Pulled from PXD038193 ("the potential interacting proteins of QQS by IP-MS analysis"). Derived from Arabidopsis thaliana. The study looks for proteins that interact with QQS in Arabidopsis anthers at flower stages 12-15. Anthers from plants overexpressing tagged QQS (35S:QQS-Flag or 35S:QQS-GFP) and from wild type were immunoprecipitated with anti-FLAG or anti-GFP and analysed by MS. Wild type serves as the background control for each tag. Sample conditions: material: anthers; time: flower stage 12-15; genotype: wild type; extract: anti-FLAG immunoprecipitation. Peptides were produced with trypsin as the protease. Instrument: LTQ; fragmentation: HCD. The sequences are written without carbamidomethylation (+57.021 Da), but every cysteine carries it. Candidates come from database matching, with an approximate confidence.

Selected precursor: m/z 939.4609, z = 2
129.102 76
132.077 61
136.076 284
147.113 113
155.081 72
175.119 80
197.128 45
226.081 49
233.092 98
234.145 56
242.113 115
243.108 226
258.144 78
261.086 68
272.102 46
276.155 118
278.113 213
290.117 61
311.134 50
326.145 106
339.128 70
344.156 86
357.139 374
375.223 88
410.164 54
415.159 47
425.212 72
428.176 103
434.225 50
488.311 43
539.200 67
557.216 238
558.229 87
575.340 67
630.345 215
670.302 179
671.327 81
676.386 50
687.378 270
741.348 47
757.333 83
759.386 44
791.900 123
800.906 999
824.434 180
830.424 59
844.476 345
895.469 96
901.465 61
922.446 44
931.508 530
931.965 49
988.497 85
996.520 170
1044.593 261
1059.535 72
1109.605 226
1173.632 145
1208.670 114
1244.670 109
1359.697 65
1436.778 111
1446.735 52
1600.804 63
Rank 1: YNPGSDAEISPATSLVEK
Estimated probability: 99%
Alternatives: nothing close
PTMs: none
Elemental formula: C81H128N20O31
Calculated monoisotopic mass: 1876.9054 Da
Mass error: +1.0 ppm
Explained intensity: 58%
Peptide ends: one end was not made by the enzyme
Ion assignments: 129.102 -> y1-H2O, 136.076 -> immonium Y, 147.113 -> y1, 155.081 -> int(PG), 242.113 -> int(PGS), 258.144 -> y2-H2O, 261.086 -> b2-NH3, 276.155 -> y2, 278.113 -> b2, 357.139 -> int(PGSD), 375.223 -> y3, 415.159 -> b4-NH3, 428.176 -> int(PGSDA), 488.311 -> y4, 557.216 -> int(PGSDAE), 575.340 -> y5, 676.386 -> y6, 791.900 -> y16-H2O^2+, 800.906 -> y16^2+, 844.476 -> y8, 931.508 -> y9, 1044.593 -> y10, 1173.632 -> y11, 1244.670 -> y12, 1359.697 -> y13, 1446.735 -> y14, 1600.804 -> y16